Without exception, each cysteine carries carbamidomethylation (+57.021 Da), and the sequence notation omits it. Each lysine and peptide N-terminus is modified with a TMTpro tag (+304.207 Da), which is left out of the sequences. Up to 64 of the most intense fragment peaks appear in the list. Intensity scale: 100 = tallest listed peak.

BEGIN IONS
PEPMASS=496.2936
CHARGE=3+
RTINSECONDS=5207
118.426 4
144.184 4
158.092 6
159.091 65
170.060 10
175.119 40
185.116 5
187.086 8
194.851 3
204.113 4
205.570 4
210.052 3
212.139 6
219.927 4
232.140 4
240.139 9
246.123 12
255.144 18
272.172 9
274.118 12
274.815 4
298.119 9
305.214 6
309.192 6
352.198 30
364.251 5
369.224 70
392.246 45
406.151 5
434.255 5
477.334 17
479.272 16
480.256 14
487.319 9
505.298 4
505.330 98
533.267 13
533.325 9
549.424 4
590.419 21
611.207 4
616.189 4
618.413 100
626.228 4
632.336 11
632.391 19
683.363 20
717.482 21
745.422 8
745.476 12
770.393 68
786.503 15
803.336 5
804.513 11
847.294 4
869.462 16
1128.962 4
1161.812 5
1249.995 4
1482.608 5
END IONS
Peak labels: 175.119 is y1 +R | 272.172 is y2 +P | 369.224 is y3 +P | 185.116 is y3++ | 683.363 is y5 +WQ | 770.393 is y6 +S | 869.462 is y7 +V | 392.246 is b1 +S | 505.330 is b2 +L | 618.413 is b3 +L | 717.482 is b4 +V | 804.513 is b5 +S | 158.092 is y1-NH3 | 255.144 is y2-NH3 | 352.198 is y3-NH3 | 479.272 is y4-H2O | 480.256 is y4-NH3 | 487.319 is b2-H2O | 786.503 is b5-H2O | 364.251 is a1 | 477.334 is a2 | 590.419 is a3 | 246.123 is int SW-CO | 274.118 is int SW | 159.091 is immonium W | 305.214 is intact tag
Suggested sequence: SLLVSWQPPR - confident
Theoretical neutral mass: 1485.8628 Da
From protein: Fibronectin (FN1, P02751)
Location: 2009-2018
Neutral mass: 1485.859 Da
Stretches of unproven order: W6-Q7

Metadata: Sample origin: Homo sapiens. The proteins had been digested by trypsin. Measured on Orbitrap Exploris 480 (HCD).